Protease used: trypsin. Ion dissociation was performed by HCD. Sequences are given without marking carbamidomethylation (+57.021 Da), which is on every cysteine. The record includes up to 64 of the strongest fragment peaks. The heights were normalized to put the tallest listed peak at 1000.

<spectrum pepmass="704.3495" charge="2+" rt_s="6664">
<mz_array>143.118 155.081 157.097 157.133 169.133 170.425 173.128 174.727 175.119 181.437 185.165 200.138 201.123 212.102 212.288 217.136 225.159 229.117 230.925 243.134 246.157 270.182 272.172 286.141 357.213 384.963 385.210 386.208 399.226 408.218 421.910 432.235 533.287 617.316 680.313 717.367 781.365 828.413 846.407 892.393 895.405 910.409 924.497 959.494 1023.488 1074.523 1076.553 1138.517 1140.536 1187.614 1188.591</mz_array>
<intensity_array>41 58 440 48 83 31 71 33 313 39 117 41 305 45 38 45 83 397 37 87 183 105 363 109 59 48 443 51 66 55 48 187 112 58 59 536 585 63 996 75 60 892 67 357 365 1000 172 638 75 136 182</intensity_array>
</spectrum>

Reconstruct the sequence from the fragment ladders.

Neutral precursor mass: 1406.684 Da, from m/z 704.3495 at charge 2+.

With water plus a proton (19.018) as the starting point, the y ladder from the C-terminus reads:
y1 175.119: +156.101 = R
y2 246.157: +71.038 = A
y3 432.235: +186.078 = W
y4 533.287: +101.052 = T
y5 680.313: +147.026 = M(+15.99)
y6 781.365: +101.052 = T
y7 910.409: +129.044 = E
y8 1023.488: +113.079 = L/I
y9 1138.517: +115.029 = D
Beyond the last y ion, up to the whole peptide (MH+): 269.17 = a gap (could be L/I + R, in either order)

Reading from the N-terminal end, the b series starts at a proton (1.007):
b? 157.097: +156.090 = a gap (could be R, or G + V, in either order)
b? 270.182: +113.085 = L/I
b? 385.210: +115.028 = D

That gives <gap 156.090>LDLETM[+15.9949]TWAR; these steps do not settle the rest. L is written for L/I.

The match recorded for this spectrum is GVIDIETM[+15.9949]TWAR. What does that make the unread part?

The gap of 156.090 is GV, calculated 156.090.
The whole peptide comes to 1406.686 Da, against 1406.684 measured.

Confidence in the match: very high, 99%
Labelled peaks:
175.119	y1
246.157	y2
432.235	y3
533.287	y4
680.313	y5
781.365	y6
910.409	y7
1023.488	y8
1138.517	y9
157.097	b2
270.182	b3
385.210	b4
717.367	y6-CH4SO
846.407	y7-CH4SO
892.393	y7-H2O
959.494	y8-CH4SO
1074.523	y9-CH4SO
357.213	a4
201.123	int(ID-CO)
229.117	int(ID)
243.134	int(IE)